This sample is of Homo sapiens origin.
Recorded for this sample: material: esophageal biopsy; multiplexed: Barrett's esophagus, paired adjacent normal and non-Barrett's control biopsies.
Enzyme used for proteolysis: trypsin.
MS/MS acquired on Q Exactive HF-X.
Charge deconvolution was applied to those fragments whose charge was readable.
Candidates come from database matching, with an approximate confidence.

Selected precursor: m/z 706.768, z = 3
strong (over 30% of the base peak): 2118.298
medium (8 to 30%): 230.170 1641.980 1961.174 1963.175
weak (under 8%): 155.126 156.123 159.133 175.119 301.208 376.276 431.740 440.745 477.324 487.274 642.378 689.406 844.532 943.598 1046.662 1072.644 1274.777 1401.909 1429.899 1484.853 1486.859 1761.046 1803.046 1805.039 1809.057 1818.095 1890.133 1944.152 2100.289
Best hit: (+229.16)-AGEK(+229.16)VEK(+229.16)PDTK(+229.16)
Estimated confidence: 99%
Mods: a TMT 6/10/11-plex tag on the N-terminus, a TMT 6/10/11-plex tag on K4, a TMT 6/10/11-plex tag on K7 and a TMT 6/10/11-plex tag on K11
Molecular formula: C83[13C]16H168N18[15N]4O27
Monoisotopic mass: 2117.2867 Da
Bond coverage: 8 of 10
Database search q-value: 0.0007
Precursor neutral mass: 2117.282 Da
Fragment ions: tag ion at 230.170, b1 at 301.208, y1 at 376.276, y2 at 477.324, b3 at 487.274, y4 at 689.406, b4 at 844.532, b5 at 943.598, y5 at 1046.662, b6 at 1072.644, y7 at 1274.777, a7 at 1401.909, b7 at 1429.899, b9 at 1641.980, y10 at 1818.095, parent at 2118.298